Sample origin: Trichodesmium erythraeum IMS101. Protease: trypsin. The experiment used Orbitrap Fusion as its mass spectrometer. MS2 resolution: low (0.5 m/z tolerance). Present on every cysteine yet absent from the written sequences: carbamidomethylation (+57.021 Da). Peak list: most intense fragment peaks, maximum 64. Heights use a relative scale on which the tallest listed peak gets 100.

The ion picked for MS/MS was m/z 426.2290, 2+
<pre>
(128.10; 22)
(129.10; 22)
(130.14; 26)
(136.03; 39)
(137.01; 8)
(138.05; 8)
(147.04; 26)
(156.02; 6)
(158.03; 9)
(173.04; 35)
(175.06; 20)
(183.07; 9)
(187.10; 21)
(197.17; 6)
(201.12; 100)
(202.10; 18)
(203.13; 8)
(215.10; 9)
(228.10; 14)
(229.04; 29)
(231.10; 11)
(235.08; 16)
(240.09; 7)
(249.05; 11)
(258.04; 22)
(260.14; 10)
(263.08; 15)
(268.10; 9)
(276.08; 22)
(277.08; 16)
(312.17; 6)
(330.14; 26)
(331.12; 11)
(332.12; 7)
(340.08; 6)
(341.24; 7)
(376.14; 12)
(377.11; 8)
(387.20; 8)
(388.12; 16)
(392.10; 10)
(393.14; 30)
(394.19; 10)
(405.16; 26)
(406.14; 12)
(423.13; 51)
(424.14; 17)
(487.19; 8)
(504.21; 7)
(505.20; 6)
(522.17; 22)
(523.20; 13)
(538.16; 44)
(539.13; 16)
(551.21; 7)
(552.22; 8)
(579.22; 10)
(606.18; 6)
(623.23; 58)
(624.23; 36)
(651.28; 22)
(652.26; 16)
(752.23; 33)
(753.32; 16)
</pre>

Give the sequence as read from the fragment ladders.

Neutral mass 850.443 Da (precursor m/z 426.2290, 2+).

Take water plus a proton (19.018) as the start and read the y series from the C-terminus:
y1 147.04: +128.02 = K/Q
y2 276.08: +129.04 = E
y3 423.13: +147.05 = F
y4 538.16: +115.03 = D
y5 651.28: +113.12 = L/I
y6 752.23: +100.95 = T
Gap from the last y ion to MH+: 99.22 = V

The peptide assignment is VTIDFEK, for which the calculated mass is 850.444 Da. Caveat: nothing in these steps tells L from I or K from Q.

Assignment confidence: 99%
Ion assignments:
b2 201.12
y3 423.13
y4 538.16
a2 173.04
y6 752.23
y1 147.04
y3-18 405.16
y2-18 258.04
y5 651.28
y2 276.08
y3 isotope 424.14
y6 isotope 753.32
y4 isotope 539.13
b2-18 183.07